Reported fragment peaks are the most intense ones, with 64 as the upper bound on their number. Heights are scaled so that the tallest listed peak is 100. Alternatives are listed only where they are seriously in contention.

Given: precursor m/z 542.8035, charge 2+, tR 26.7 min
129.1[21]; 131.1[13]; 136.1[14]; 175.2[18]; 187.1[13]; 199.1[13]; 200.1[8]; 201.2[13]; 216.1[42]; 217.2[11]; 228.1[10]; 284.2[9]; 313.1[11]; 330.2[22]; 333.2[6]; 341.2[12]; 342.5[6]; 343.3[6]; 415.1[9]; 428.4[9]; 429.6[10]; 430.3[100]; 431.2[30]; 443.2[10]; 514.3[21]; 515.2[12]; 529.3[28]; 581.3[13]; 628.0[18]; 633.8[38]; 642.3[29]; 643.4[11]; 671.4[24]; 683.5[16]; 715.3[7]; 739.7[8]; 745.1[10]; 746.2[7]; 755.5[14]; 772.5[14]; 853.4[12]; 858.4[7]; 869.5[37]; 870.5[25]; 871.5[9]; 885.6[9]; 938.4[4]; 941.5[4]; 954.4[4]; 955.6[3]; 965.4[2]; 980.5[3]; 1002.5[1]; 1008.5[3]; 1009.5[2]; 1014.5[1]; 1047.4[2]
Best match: SQNLLVPGEK (99%)
Calculated mass: 1083.5924 Da | Precursor error: +0.0 ppm | Share of listed intensity explained: 49% | Protein: Ubiquitin carboxyl-terminal hydrolase 53 (Usp53, P15975) | Residues: 535-544 | Species: Mus musculus | Precursor neutral mass: 1083.592 Da | Order taken from the database: S1-Q2, G8-K10
Annotation: {"333.2": "y3", "430.3": "y4", "529.3": "y5", "642.3": "y6", "755.5": "y7", "869.5": "y8", "216.1": "b2", "330.2": "b3", "443.2": "b4", "129.1": "y1-H2O", "980.5": "y9-NH3", "199.1": "b2-NH3", "313.1": "b3-NH3", "431.2": "y4 isotope", "643.4": "y6 isotope", "870.5": "y8 isotope"}

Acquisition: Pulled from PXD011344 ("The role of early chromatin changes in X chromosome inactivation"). Species: Mus musculus. Nuclear extracts, anti-FLAG M2 magnetic bead IP, on-bead trypsin/LysC digestion, C18 StageTip desalting; nano-LC on 50 cm C18 column, 100 min gradient, Orbitrap Fusion with HCD fragmentation and ion trap MS2; label-free quantification. Sample details: strain: TX1072 female embryonic stem cell line or derived clone; material: embryonic stem cell nuclear extract; extract: anti-FLAG immunoprecipitation, on-bead digest. Digestion enzyme: trypsin. Instrument and fragmentation method: Orbitrap Fusion, HCD. Low-resolution MS/MS; allow 0.5 m/z on fragment masses.